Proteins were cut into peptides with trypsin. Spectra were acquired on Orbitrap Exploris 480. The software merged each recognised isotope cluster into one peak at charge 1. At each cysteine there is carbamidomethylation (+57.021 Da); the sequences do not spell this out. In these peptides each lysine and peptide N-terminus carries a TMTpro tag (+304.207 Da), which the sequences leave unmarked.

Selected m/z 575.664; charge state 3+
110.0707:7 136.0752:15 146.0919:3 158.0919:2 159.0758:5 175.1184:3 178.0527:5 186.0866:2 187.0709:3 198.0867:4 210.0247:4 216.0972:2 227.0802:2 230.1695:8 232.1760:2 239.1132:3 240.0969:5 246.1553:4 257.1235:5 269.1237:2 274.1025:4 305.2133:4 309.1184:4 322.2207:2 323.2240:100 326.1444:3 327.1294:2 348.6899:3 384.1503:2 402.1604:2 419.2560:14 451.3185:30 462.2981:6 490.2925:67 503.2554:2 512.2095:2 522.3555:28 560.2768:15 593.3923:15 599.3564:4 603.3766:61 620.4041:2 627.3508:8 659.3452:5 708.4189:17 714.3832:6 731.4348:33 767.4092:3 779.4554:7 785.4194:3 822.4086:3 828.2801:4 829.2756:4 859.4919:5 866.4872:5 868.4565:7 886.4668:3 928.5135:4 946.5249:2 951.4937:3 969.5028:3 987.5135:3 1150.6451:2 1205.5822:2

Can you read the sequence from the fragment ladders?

A neutral mass of 1723.970 Da follows from the precursor at m/z 575.664 with charge 3+.

Start at 19.018 (water plus a proton) and follow the y series from the C-terminus:
y1 451.3185: +432.3007 = K(+304.21)
y2 522.3555: +71.0370 = A
y3 593.3923: +71.0368 = A
y4 708.4189: +115.0266 = D
y5 779.4554: +71.0365 = A
y6 866.4872: +87.0318 = S
From the final y ion to the whole peptide (MH+): 858.49 = unidentified residues

Starting from a proton (1.007), the b series reads from the N-terminus:
b1 419.2560: +418.2487 = N with the terminal +304.21
b2 490.2925: +71.0365 = A
b3 603.3766: +113.0841 = L/I
b4 731.4348: +128.0582 = Q
b5 859.4919: +128.0571 = Q
b6 946.5249: +87.0330 = S

Match = NAIQQSADAAK, mass (calc.) = 1723.971 Da. Note that the steps do not separate L from I.

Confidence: almost certain, 99%
Ion assignments:
451.3185 y1
522.3555 y2
593.3923 y3
708.4189 y4
779.4554 y5
866.4872 y6
419.2560 b1
490.2925 b2
603.3766 b3
731.4348 b4
859.4919 b5
946.5249 b6
928.5135 b6-H2O
462.2981 a2
159.0758 internal SA
187.0709 internal AD
198.0867 internal QS-H2O
216.0972 internal QS
257.1235 internal QQ
274.1025 internal SAD
402.1604 internal QSAD
305.2133 cleaved tag